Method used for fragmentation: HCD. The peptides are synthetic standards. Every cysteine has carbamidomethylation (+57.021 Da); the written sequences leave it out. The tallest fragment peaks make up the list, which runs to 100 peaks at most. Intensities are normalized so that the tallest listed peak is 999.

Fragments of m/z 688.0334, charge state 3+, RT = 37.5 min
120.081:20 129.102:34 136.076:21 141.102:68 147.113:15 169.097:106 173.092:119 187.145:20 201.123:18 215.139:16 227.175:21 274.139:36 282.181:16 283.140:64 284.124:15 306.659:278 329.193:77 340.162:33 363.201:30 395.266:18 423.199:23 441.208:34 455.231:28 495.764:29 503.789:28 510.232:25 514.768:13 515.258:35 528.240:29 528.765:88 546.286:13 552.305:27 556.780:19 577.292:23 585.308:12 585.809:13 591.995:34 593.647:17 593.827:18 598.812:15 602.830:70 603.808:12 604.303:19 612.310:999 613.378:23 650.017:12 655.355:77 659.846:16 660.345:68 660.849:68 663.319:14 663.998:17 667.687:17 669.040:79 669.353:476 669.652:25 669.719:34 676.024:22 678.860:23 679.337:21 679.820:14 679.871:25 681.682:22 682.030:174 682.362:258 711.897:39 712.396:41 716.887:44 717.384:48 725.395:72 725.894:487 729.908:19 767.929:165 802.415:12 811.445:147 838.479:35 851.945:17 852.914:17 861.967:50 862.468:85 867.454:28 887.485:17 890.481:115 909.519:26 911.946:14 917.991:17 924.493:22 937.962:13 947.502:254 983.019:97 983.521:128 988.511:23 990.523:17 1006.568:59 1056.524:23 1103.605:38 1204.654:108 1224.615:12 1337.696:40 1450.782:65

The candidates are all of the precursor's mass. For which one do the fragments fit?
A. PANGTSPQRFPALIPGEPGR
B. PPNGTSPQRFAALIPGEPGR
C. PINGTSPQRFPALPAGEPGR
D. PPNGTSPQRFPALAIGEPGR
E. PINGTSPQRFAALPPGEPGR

A, namely PANGTSPQRFPALIPGEPGR. Looking at matched b and y ions, we get 31 for A, 16 for B, 4 for C, 5 for D and 9 for E.

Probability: 0.99
Labelled peaks:
- 329.193: y3 +PGR
- 515.258: y5 +GE
- 612.310: y6 +P
- 306.659: y6 2+
- 725.395: y7 +I
- 363.201: y7 2+
- 838.479: y8 +L
- 909.519: y9 +A
- 1006.568: y10 +P
- 503.789: y10 2+
- 767.929: y14 2+
- 811.445: y15 2+ +S
- 861.967: y16 2+ +T
- 890.481: y17 2+ +G
- 947.502: y18 2+ +N
- 983.019: y19 2+ +A
- 169.097: b2 +PA
- 283.140: b3 +N
- 340.162: b4 +G
- 441.208: b5 +T
- 528.240: b6 +S
- 455.231: b9 2+ +PQR
- 1056.524: b10 +F
- 528.765: b10 2+
- 577.292: b11 2+ +P
- 1224.615: b12 +A
- 1337.696: b13 +L
- 669.353: b13 2+
- 1450.782: b14 +I
- 725.894: b14 2+
- 867.454: b17 2+ +PGE
- 423.199: b5-H2O
- 510.232: b6-H2O
- 603.808: b12-H2O 2+
- 604.303: b12-NH3 2+
- 660.345: b13-H2O 2+
- 716.887: b14-H2O 2+
- 717.384: b14-NH3 2+
- 141.102: a2
- 682.030: precursor-H2O 3+
- 682.362: precursor-NH3 3+
- 227.175: int LI
- 282.181: int PAL
- 284.124: int PGE
- 395.266: int PALI
- 120.081: F immonium
- 660.849: b13-H2O 2+ isotope
- 862.468: y16 2+ isotope
- 983.521: y19 2+ isotope